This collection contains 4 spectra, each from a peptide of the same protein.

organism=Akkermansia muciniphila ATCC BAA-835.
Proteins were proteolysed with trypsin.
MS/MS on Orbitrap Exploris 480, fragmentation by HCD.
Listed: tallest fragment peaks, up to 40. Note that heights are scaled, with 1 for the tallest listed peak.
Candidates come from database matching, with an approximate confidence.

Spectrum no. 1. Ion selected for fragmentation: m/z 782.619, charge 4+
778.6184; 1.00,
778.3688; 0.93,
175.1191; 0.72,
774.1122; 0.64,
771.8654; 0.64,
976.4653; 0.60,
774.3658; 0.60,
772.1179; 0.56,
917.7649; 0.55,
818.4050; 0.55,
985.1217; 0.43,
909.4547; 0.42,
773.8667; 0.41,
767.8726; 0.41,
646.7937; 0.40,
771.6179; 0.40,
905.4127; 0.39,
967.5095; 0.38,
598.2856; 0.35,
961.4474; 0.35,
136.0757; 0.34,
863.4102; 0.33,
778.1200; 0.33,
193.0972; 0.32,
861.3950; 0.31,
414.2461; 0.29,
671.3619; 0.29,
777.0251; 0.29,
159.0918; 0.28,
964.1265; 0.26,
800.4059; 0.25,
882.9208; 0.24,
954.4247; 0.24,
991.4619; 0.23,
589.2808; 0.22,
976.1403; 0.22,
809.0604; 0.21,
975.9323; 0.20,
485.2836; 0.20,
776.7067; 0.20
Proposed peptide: GYRYYGFNRDAETGAWTYREWAPAAR
Probability: 0.99
Ion assignments:
ion	m/z
Imm-Y	136.0757
Imm-W	159.0918
y1	175.1191
a2	193.0972
y4	414.2461
y5	485.2836
b9²⁺	589.2808
b10²⁺	646.7937
y6	671.3619
p-H2O⁴⁺	778.1200
p-NH3⁴⁺	778.3688
p-NH3⁴⁺ 13C	778.6184
y7	800.4059
y21³⁺	809.0604
y14²⁺	818.4050
b15²⁺	861.3950
y22³⁺	863.4102
y15²⁺	882.9208
b22³⁺	905.4127
y23³⁺	917.7649
b16²⁺	954.4247
b24³⁺	961.4474
b25³⁺	985.1217

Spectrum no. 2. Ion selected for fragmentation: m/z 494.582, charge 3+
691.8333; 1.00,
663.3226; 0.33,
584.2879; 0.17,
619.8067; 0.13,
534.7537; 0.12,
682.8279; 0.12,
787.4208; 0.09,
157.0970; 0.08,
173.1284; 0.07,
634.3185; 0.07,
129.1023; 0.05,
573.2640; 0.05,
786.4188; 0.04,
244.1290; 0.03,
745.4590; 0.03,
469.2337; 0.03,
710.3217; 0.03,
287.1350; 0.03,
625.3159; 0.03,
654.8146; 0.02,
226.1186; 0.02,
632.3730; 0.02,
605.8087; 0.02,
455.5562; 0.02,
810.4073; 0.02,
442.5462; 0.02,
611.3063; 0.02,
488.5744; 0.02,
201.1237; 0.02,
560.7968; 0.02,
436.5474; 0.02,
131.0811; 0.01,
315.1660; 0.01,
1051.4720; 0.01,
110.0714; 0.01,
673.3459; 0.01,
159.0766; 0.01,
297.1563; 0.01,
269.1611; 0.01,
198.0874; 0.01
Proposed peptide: VGSAVMARHPGRED
Probability: 0.99
Ion assignments:
ion	m/z
Imm-H	110.0714
a2	129.1023
internal-SA-CO	131.0811
b2	157.0970
internal-SA	159.0766
b3-H2O	226.1186
b3	244.1290
y5²⁺	287.1350
b4-H2O	297.1563
b4	315.1660
y8²⁺	469.2337
p-H2O³⁺	488.5744
y9²⁺	534.7537
y5	573.2640
y10²⁺	584.2879
y11²⁺	619.8067
y12-NH3²⁺	654.8146
y12²⁺	663.3226
y13-H2O²⁺	682.8279
y13²⁺	691.8333
y6	710.3217
y9-NH3	1051.4720

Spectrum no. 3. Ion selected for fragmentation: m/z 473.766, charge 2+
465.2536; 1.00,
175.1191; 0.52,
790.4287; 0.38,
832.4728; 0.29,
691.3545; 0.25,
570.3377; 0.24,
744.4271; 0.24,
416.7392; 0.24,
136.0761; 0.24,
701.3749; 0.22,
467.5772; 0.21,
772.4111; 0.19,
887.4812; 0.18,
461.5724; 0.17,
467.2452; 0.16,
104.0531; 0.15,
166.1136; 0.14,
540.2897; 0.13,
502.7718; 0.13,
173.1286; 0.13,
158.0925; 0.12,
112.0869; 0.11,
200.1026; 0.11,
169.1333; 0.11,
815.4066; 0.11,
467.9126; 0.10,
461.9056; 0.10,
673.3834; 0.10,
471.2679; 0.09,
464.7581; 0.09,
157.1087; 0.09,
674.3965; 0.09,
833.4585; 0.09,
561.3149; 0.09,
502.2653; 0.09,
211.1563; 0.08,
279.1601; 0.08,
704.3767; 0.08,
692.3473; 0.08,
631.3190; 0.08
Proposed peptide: RVGSAVMAR
Probability: 0.99
Ion assignments:
ion	m/z
Imm-M	104.0531
Imm-R-NH3	112.0869
y1-H2O	157.1087
y1-NH3	158.0925
y1	175.1191
p-H2O²⁺	464.7581
p-NH3²⁺	465.2536
b5	471.2679
b6	570.3377
a7	673.3834
y7	691.3545
b7	701.3749
b8	772.4111
y8	790.4287

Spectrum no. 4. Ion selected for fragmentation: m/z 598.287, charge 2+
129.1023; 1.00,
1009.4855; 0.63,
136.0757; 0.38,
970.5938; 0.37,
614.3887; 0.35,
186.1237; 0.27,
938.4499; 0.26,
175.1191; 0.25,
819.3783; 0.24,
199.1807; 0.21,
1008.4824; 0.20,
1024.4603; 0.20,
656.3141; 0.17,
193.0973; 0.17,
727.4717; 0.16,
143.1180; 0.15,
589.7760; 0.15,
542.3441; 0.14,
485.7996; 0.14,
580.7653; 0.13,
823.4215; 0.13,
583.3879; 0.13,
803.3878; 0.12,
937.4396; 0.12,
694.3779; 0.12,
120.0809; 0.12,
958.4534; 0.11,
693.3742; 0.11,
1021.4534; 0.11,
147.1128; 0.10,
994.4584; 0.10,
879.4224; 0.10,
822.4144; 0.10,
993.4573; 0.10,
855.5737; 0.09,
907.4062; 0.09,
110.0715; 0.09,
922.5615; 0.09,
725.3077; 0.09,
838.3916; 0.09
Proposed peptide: GYRYYGFNR
Probability: 0.99
Ion assignments:
ion	m/z
Imm-F	120.0809
Imm-Y	136.0757
y1	175.1191
a2	193.0973
p-NH3²⁺	589.7760
y5	656.3141
y6	819.3783
b7	907.4062
y7-NH3	958.4534
a8	993.4573
a8 13C	994.4584
b8	1021.4534
Looks chimeric with: LLDKLPEIKK [z=2] - y1 147.1128, y5 614.3887, y6 727.4717, b8 922.5615, y8 970.5938

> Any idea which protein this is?
1,4-alpha-glucan branching enzyme (Amuc_1751, B2UML3).

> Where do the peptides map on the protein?
GYRYYGFNR (50-58), GYRYYGFNRDAETGAWTYREWAPAAR (50-75), RVGSAVMAR (664-672), VGSAVMARHPGRED (665-678).

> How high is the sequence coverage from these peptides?
Coverage = 41/678 residues = 6%.